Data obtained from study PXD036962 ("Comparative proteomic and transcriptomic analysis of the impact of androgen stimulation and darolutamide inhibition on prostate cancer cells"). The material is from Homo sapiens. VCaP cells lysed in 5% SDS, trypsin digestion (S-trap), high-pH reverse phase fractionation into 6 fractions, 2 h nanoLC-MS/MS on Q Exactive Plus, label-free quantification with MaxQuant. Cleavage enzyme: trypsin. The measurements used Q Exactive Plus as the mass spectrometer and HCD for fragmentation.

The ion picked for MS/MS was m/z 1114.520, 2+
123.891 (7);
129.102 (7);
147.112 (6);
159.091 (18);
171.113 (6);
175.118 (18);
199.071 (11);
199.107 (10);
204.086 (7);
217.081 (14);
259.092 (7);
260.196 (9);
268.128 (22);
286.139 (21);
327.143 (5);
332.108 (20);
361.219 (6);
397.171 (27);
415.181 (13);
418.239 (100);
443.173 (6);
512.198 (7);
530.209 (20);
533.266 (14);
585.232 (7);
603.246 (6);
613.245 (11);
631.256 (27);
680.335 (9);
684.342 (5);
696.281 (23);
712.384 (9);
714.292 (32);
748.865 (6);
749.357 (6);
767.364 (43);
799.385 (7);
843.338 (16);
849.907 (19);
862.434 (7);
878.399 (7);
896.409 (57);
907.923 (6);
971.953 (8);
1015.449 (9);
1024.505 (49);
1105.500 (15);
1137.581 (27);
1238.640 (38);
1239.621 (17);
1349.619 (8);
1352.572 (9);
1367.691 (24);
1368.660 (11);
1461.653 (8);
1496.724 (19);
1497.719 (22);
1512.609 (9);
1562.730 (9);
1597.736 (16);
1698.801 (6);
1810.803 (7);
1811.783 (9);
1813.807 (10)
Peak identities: 175.12 -> y1 +R, 361.22 -> y3 +SV, 418.24 -> y4 +G, 533.27 -> y5 +D, 680.34 -> y6 +F, 767.36 -> y7 +S, 896.41 -> y8 +E, 1024.51 -> y9 +K, 1137.58 -> y10 +L, 1238.64 -> y11 +T, 1367.69 -> y12 +E, 684.34 -> y12++, 1496.72 -> y13 +E, 748.87 -> y13++, 799.39 -> y14++ +T, 1698.80 -> y15 +T, 849.91 -> y15++, 971.95 -> y17++ +ED, 1015.45 -> y18++ +S, 199.11 -> b2 +[Formyl]-GL, 286.14 -> b3 +S, 415.18 -> b4 +E, 530.21 -> b5 +D, 631.26 -> b6 +T, 1461.65 -> b13, 1810.80 -> b16 +SFD, 749.36 -> y7-H2O, 878.40 -> y8-H2O, 268.13 -> b3-H2O, 397.17 -> b4-H2O, 512.20 -> b5-H2O, 613.25 -> b6-H2O, 714.29 -> b7-H2O, 843.34 -> b8-H2O, 171.11 -> a2, 1105.50 -> parent-H2O++, 199.07 -> int. SE-H2O, 217.08 -> int. SE, 259.09 -> int. EE, 332.11 -> int. SED, 1497.72 -> y13 iso1
Candidates:
1. [Formyl]-GLSEDTTEETLKESFDGSVR - fairly high
Chemical formula: C92H146N24O40
Calculated mass: 2227.0128 Da
Share of listed intensity explained: 78%
Bonds covered: 17 of 19
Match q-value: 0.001
Species: Homo sapiens
Residues whose order the peaks leave open: G1-L2, S18-V19